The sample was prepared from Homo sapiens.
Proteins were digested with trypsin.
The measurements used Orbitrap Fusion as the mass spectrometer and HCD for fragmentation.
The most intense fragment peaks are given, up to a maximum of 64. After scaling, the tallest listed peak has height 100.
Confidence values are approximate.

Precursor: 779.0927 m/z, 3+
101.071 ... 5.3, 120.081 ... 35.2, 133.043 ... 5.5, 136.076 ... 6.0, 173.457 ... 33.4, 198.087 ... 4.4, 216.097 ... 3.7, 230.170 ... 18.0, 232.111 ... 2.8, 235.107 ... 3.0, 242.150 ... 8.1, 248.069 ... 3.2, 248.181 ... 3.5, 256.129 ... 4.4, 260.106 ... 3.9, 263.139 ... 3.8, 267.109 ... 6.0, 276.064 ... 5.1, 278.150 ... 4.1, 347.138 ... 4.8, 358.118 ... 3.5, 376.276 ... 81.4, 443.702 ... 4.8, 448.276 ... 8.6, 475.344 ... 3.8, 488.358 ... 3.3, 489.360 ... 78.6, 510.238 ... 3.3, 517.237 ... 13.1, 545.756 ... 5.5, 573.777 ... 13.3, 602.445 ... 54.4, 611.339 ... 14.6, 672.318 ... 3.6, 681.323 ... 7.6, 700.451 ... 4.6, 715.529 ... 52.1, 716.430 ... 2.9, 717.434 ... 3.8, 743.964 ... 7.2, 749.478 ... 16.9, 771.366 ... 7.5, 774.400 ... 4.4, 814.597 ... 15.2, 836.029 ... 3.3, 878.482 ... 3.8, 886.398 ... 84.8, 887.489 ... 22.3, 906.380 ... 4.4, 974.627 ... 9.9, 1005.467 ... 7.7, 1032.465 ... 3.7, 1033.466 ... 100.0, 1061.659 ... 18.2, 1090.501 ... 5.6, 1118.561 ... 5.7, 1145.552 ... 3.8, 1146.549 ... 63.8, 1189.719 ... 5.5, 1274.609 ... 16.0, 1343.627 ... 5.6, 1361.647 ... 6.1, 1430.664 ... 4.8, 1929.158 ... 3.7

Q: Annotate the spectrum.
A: 101.071 immonium Q; 120.081 immonium F; 133.043 immonium C(cam); 136.076 immonium Y; 198.087 int. QS-H2O; 216.097 int. QS; 230.170 tag ion; 232.111 int. C[Carbamidomethyl]V-CO; 235.107 int. AY; 242.150 int. IQ; 248.069 int. SC[Carbamidomethyl]; 260.106 int. C[Carbamidomethyl]V; 276.064 int. C[Carbamidomethyl]D; 347.138 int. SC[Carbamidomethyl]V; 376.276 y1; 448.276 b2; 489.360 y2; 602.445 y3; 611.339 b3; 715.529 y4; 716.430 y10-H2O(2+); 771.366 b4; 814.597 y5; 886.398 b5; 974.627 y6; 1005.467 a6; 1033.466 b6; 1061.659 y7; 1118.561 a7; 1146.549 b7; 1189.719 y8; 1274.609 b8; 1343.627 b9-H2O; 1361.647 b9

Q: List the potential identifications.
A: [TMT6plex]-FAYC[Carbamidomethyl]DFIQSC[Carbamidomethyl]VLLLK[TMT6plex] (confidence 99%)

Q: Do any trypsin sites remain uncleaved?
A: No.